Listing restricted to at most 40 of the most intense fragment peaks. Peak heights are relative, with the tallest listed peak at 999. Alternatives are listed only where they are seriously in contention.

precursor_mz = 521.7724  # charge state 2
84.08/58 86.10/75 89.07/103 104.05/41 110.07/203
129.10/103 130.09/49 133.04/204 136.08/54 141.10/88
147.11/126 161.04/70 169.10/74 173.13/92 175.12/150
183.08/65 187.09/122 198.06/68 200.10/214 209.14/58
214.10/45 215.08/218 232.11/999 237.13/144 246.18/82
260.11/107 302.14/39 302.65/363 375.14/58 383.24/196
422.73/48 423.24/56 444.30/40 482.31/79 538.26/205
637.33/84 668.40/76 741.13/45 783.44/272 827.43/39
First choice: C(cam)VDSVVHVK (0.99)
Modified residues: carbamidomethylation on C1
Precursor mass error: +2.4 ppm
Matched intensity: 56%
Protein match: Adenylyl cyclase-associated protein (EmuJ_000897100, A0A068YG57)
Position in protein: 336-344
Organism: Echinococcus multilocularis
Neutral mass: 1041.530 Da
Order not fixed by the main ion series: C1-V2, S4-V5
Interpreted peaks: a2 (232.11), y7 (783.44), a1 (133.04), imm. H (110.07), y3 (383.24), internal VH (237.13), y1 (147.11), b2 (260.11), y1-H2O (129.10), y2 (246.18), y4 (482.31), y6 (668.40), internal VH-CO (209.14), imm. K-NH3 (84.08), b3 (375.14), internal SVVH (423.24), y1-NH3 (130.09), internal VDS (302.14)

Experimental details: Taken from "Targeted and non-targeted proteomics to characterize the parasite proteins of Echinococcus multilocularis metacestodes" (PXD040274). Taxon: Echinococcus multilocularis. Sample details: material: metacestode vesicle tissue; method: nanoLC C18, Q Exactive, data-dependent label-free. Proteins were subjected to digestion with trypsin. Precursor fragmentation: HCD.